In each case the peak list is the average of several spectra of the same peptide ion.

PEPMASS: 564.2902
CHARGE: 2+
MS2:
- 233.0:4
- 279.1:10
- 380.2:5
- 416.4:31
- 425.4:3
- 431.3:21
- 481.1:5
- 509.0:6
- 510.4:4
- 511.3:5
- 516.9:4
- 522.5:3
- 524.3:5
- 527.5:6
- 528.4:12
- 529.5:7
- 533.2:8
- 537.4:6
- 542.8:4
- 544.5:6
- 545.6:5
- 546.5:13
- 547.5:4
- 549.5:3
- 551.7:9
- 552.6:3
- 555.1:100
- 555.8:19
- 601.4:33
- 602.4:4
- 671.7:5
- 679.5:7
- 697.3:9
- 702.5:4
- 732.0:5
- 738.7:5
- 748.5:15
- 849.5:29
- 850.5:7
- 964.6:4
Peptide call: YDTFGLGNIK, probability 0.99
From protein: RNA polymerase II-associated protein 1 homolog (SPAC664.03, Q9US06) | Taxon: Schizosaccharomyces pombe
Assignments: 279.1: b2, 380.2: b3, 416.4: y8-H2O²⁺, 425.4: y8²⁺, 431.3: y4, 544.5: y5, 555.1: precursor-H2O²⁺, 601.4: y6, 602.4: y6 13C, 697.3: b6, 748.5: y7, 849.5: y8

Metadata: Source organism: Schizosaccharomyces pombe. The data were collected using CID fragmentation. Low-resolution MS/MS; allow 0.5 m/z on fragment masses.